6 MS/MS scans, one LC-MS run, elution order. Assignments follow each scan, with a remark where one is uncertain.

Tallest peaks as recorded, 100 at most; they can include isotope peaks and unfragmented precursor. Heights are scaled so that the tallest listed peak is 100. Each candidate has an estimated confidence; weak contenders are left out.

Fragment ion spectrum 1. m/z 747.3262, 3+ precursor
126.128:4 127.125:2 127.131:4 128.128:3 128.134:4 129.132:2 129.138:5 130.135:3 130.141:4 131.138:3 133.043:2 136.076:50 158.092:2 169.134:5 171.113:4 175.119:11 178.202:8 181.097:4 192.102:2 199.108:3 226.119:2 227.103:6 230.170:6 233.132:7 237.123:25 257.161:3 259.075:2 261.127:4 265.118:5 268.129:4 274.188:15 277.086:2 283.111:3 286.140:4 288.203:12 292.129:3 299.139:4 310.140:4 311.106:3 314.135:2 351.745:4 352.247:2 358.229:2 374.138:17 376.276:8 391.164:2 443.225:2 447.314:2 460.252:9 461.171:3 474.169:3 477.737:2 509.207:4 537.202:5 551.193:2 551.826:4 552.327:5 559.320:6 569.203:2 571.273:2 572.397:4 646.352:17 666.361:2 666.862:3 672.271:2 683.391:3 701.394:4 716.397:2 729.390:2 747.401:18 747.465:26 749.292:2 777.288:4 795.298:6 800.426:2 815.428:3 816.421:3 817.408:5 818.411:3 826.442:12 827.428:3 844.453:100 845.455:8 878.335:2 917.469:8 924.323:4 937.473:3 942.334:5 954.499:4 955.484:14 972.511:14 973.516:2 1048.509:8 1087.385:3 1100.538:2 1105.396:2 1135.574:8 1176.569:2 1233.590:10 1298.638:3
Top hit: TYGC(+57.02)SPEM(+15.99)YYQPTSVGEVR
P(correct): 0.99
Explained intensity: 69%; Cleavages seen: 12 of 18; Organism: Mus musculus; Measured neutral mass: 2238.957 Da
Fragment assignments: 844.453: y_8, 136.076: immonium Y, 237.123: a_2, 646.352: y_6, 374.138: int PEM(+15.99), 274.188: y_2, 972.511: y_9, 955.484: y_9-NH3, 826.442: y_8-H2O, 175.119: y_1, 460.252: y_4, 1135.574: y_10, 845.455: y_8 M+1, 795.298: b_7, 227.103: int PE, 559.320: y_5, 942.334: b_8, 265.118: b_2, 129.138: tag reporter, 537.202: int PEM(+15.99)Y, 286.140: int PTS, 954.499: y_9-H2O, 181.097: int PT-H2O, 171.113: int PT-CO, 268.129: int PTS-H2O, 126.128: tag reporter, 127.131: tag reporter, 130.141: tag reporter, 777.288: b_7-H2O, 128.134: tag reporter, 924.323: b_8-H2O, 292.129: int YQ, 827.428: y_8-NH3, 130.135: tag reporter, 199.108: int PT, 128.128: tag reporter, 131.138: tag reporter, 283.111: int M(+15.99)Y-CO, 461.171: int SPEM(+15.99), 1298.638: y_11, 311.106: int M(+15.99)Y, 1087.385: b_9-H2O, 257.161: y_2-NH3, 474.169: int M(+15.99)YY, 443.225: y_4-NH3, 878.335: b_8-CH4SO, 277.086: int EM(+15.99), 127.125: tag reporter, 314.135: int SPE, 569.203: b_5, 259.075: int EM(+15.99)-H2O, 729.390: y_7-H2O, 551.193: b_5-H2O, 133.043: immonium C(cam), 129.132: tag reporter, 1105.396: b_9, 158.092: y_1-NH3, 973.516: y_9 M+1, 571.273: int PTSVGE, 226.119: int QP

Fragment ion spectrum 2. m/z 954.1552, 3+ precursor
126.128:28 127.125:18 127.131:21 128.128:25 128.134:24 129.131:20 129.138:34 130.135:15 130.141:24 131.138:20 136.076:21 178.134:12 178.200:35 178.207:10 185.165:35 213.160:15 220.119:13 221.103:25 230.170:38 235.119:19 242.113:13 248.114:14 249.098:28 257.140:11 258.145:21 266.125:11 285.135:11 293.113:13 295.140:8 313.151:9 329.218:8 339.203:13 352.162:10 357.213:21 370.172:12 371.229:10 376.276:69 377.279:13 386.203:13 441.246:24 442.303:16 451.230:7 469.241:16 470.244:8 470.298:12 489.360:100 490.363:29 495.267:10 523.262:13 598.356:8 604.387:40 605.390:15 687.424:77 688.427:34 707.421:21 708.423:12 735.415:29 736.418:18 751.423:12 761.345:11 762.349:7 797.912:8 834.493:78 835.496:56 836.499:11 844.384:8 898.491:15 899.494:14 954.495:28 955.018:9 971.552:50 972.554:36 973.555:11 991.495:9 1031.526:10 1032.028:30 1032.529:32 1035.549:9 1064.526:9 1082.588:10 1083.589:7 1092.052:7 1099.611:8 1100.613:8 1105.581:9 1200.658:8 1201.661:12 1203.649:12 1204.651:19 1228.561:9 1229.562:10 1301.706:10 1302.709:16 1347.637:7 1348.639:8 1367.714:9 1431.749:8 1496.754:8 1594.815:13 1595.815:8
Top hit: LVSGIQHPGSAGVYETTQHFM(+15.99)DIK(+229.16)
P(correct): 0.99
Explained intensity: 69%; Cleavages seen: 12 of 23; Organism: Mus musculus; Measured neutral mass: 2859.444 Da
Fragment assignments: 489.360: y_2, 834.493: y_5-CH4SO, 687.424: y_4-CH4SO, 376.276: y_1, 835.496: y_5-CH4SO M+1, 971.552: y_6-CH4SO, 604.387: y_3, 230.170: tag ion, 972.554: y_6-CH4SO M+1, 185.165: a_2, 688.427: y_4-CH4SO M+1, 129.138: tag reporter, 735.415: b_7, 490.363: y_2 M+1, 126.128: tag reporter, 128.128: tag reporter, 128.134: tag reporter, 130.141: tag reporter, 127.131: tag reporter, 258.145: int SGI, 707.421: a_7, 357.213: b_4, 136.076: immonium Y, 131.138: tag reporter, 129.131: tag reporter, 127.125: tag reporter, 736.418: b_7 M+1, 442.303: a_5, 469.241: int PGSAGV, 898.491: y_5, 130.135: tag reporter, 213.160: b_2, 605.390: y_3 M+1, 899.494: y_5 M+1, 242.113: int PGS, 339.203: b_4-H2O, 377.279: y_1 M+1, 386.203: int SGIQ, 708.423: a_7 M+1, 1203.649: b_13, 751.423: y_4, 1201.661: y_8-CH4SO M+1, 370.172: int PGSAG, 470.298: b_5, 973.555: y_6-CH4SO M+2, 836.499: y_5-CH4SO M+2, 1301.706: y_9-CH4SO, 313.151: int PGSA, 1035.549: y_6, 1200.658: y_8-CH4SO, 1099.611: y_7-CH4SO, 329.218: a_4, 598.356: b_6, 470.244: int PGSAGV M+1, 1100.613: y_7-CH4SO M+1

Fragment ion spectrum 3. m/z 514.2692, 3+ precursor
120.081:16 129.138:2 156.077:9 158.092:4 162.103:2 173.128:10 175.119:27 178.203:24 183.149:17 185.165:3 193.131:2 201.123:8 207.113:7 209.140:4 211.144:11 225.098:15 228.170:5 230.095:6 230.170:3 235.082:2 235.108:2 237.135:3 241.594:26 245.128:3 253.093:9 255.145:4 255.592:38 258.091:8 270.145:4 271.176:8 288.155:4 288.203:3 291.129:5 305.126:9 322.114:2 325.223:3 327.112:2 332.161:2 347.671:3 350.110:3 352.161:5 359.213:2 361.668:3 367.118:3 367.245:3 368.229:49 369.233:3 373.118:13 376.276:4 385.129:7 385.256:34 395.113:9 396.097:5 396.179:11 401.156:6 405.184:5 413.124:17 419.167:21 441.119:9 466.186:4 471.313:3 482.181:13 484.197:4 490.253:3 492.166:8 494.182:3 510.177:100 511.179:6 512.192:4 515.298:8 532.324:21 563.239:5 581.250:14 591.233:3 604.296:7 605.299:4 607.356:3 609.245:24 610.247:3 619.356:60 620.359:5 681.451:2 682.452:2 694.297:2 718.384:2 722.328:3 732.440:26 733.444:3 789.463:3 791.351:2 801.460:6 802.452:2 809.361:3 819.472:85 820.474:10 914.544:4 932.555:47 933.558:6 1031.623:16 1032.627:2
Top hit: no confident match
Measured neutral mass: 1539.786 Da

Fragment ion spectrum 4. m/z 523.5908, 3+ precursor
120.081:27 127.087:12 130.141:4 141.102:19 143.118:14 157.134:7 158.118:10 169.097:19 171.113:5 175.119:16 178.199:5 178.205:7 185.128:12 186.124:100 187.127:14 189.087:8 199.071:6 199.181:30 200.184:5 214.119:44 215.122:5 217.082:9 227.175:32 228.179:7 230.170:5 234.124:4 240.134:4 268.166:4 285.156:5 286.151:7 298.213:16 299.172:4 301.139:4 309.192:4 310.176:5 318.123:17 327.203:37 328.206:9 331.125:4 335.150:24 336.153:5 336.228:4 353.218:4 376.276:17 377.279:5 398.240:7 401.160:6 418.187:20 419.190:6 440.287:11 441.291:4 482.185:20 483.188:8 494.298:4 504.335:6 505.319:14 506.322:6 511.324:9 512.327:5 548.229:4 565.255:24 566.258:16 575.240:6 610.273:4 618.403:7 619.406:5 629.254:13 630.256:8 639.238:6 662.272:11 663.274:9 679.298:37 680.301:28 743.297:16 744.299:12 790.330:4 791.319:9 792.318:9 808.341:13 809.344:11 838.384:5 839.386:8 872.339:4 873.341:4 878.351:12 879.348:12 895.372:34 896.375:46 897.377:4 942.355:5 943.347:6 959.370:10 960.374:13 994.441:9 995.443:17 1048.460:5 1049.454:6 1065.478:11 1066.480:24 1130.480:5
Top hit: NVLLAVSENFM(+15.99)C(+57.02)R
P(correct): 0.99
Explained intensity: 55%; Cleavages seen: 11 of 12; Measured neutral mass: 1567.751 Da
Fragment assignments: 186.124: a_2, 214.119: b_2, 679.298: y_5-CH4SO, 327.203: b_3, 895.372: y_7-CH4SO, 680.301: y_5-CH4SO M+1, 120.081: immonium F, 335.150: y_2, 565.255: y_4-CH4SO, 482.185: y_3, 418.187: y_3-CH4SO, 318.123: y_2-NH3, 175.119: y_1, 298.213: int LLA, 566.258: y_4-CH4SO M+1, 743.297: y_5, 187.127: a_2 M+1, 808.341: y_6-CH4SO, 629.254: y_4, 744.299: y_5 M+1, 809.344: y_6-CH4SO M+1, 440.287: b_4, 1065.478: y_9-CH4SO, 959.370: y_7, 511.324: b_5, 328.206: b_3 M+1, 994.441: y_8-CH4SO, 630.256: y_4 M+1, 483.188: y_3 M+1, 419.190: y_3-CH4SO M+1, 215.122: b_2 M+1, 336.153: y_2 M+1, 512.327: b_5 M+1, 310.176: b_3-NH3, 130.141: tag reporter, 872.339: y_6, 331.125: int SEN, 873.341: y_6 M+1, 441.291: b_4 M+1, 309.192: b_3-H2O, 494.298: b_5-NH3

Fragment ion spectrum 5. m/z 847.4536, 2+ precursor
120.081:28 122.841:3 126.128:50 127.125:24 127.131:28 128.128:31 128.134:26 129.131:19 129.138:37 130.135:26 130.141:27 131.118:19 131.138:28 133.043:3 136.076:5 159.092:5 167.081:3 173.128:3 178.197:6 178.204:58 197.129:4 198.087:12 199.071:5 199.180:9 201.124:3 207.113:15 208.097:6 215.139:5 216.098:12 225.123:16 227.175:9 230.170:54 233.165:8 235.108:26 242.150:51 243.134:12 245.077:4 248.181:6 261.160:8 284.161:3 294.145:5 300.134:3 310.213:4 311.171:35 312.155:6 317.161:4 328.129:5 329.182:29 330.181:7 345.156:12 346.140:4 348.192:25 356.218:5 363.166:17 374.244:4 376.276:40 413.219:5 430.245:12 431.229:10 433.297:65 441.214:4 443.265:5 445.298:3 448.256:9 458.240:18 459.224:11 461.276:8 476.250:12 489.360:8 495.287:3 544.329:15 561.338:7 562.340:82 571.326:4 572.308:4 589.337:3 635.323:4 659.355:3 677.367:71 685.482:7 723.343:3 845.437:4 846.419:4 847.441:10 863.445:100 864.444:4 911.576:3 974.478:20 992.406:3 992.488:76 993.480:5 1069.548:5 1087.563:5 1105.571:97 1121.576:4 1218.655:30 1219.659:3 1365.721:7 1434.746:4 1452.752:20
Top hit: IQSFILEWDEGK(+229.16)
P(correct): 0.99
Explained intensity: 85%; Cleavages seen: 10 of 11; Organism: Mus musculus; Measured neutral mass: 1692.893 Da
Fragment assignments: 863.445: y_5, 1105.571: y_7, 562.340: y_3, 992.488: y_6, 677.367: y_4, 433.297: y_2, 230.170: tag ion, 242.150: b_2, 126.128: tag reporter, 376.276: y_1, 129.138: tag reporter, 311.171: b_3-H2O, 128.128: tag reporter, 1218.655: y_8, 329.182: b_3, 127.131: tag reporter, 131.138: tag reporter, 120.081: immonium F, 130.141: tag reporter, 235.108: int SF, 130.135: tag reporter, 128.134: tag reporter, 348.192: int SFI, 127.125: tag reporter, 974.478: y_6-H2O, 1452.752: y_10, 129.131: tag reporter, 458.240: b_4-H2O, 363.166: int QSF, 225.123: b_2-NH3, 207.113: int SF-CO, 544.329: y_3-H2O, 476.250: b_4, 345.156: int QSF-H2O, 243.134: int LE, 216.098: int QS, 198.087: int QS-H2O, 459.224: b_4-NH3, 448.256: a_4, 199.180: int IL-CO, 227.175: int IL, 233.165: int FI-CO, 461.276: int SFIL, 261.160: int FI, 561.338: a_5, 330.181: int SFI-H2O, 1365.721: y_9, 312.155: b_3-NH3, 159.092: immonium W, 215.139: int LE-CO, 1087.563: y_7-H2O, 356.218: int ILE, 864.444: y_5 M+1, 572.308: b_5-NH3, 245.077: int DE, 1434.746: y_10-H2O, 374.244: int FIL, 845.437: y_5-H2O, 571.326: b_5-H2O, 1219.659: y_8 M+1, 659.355: y_4-H2O, 589.337: b_5

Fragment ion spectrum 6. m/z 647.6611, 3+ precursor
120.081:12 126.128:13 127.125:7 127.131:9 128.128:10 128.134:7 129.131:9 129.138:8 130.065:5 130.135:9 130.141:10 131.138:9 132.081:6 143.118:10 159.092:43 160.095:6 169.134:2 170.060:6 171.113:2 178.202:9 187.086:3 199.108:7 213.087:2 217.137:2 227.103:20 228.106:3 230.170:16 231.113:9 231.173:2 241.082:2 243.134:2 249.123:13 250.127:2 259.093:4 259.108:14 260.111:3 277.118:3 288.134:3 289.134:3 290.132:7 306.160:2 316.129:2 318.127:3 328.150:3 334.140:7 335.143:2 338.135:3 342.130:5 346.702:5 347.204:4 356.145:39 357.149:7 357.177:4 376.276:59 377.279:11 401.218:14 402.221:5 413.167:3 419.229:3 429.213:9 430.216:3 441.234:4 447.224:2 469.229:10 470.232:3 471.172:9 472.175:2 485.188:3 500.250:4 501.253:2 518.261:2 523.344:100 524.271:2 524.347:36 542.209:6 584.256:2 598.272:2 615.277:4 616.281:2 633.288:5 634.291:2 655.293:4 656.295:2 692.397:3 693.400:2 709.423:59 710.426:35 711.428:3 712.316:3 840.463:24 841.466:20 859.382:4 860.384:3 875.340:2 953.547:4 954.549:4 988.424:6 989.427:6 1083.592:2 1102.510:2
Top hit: EFGIADPEEIMWFK(+229.16)
P(correct): 0.99
Explained intensity: 88%; Cleavages seen: 11 of 13; Measured neutral mass: 1939.961 Da
Fragment assignments: 523.344: y_2, 709.423: y_3, 376.276: y_1, 159.092: immonium W, 356.145: int PEE, 524.347: y_2 M+1, 710.426: y_3 M+1, 840.463: y_4, 227.103: int PE, 841.466: y_4 M+1, 230.170: tag ion, 259.108: b_2-H2O, 249.123: a_2, 126.128: tag reporter, 120.081: immonium F, 377.279: y_1 M+1, 130.141: tag reporter, 143.118: int GI-CO, 469.229: int PEEI, 128.128: tag reporter, 129.131: tag reporter, 471.172: int DPEE, 429.213: b_4-H2O, 127.131: tag reporter, 130.135: tag reporter, 131.138: tag reporter, 129.138: tag reporter, 357.149: int PEE M+1, 290.132: int MW-CO, 199.108: int PE-CO, 334.140: b_3, 128.134: tag reporter, 127.125: tag reporter, 988.424: b_9, 989.427: b_9 M+1, 160.095: immonium W M+1, 346.702: y_3-NH3^2, 633.288: b_6, 342.130: int DPE, 347.204: y_3-NH3^2 M+1, 859.382: b_8, 259.093: int EE, 357.177: int GIAD, 500.250: b_5-H2O, 953.547: y_5, 615.277: b_6-H2O, 419.229: a_4, 277.118: b_2, 228.106: int PE M+1, 860.384: b_8 M+1, 318.127: int MW, 338.135: int PEE-H2O, 413.167: int ADPE, 470.232: int PEEI M+1, 430.216: b_4-H2O M+1, 711.428: y_3 M+2, 692.397: y_3-NH3, 260.111: b_2-H2O M+1, 213.087: int DP, 171.113: int GI, 241.082: int EE-H2O, 335.143: b_3 M+1, 250.127: a_2 M+1, 316.129: b_3-H2O, 616.281: b_6-H2O M+1, 447.224: b_4, 231.173: tag ion M+1, 634.291: b_6 M+1, 243.134: int EI, 501.253: b_5-H2O M+1, 472.175: int DPEE M+1, 518.261: b_5, 693.400: y_3-NH3 M+1

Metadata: The sample was obtained from Mus musculus. Recorded for this sample: run type: fraction series; material: liver; genotype: Hlcs floxed; time: 24 h fasted; tmt mix: eGFP-injected control and iCre-injected Hlcs liver knockout; fraction: 13. Peptides were generated by digestion with trypsin. Precursors were fragmented using HCD; instrument: Orbitrap Fusion Lumos.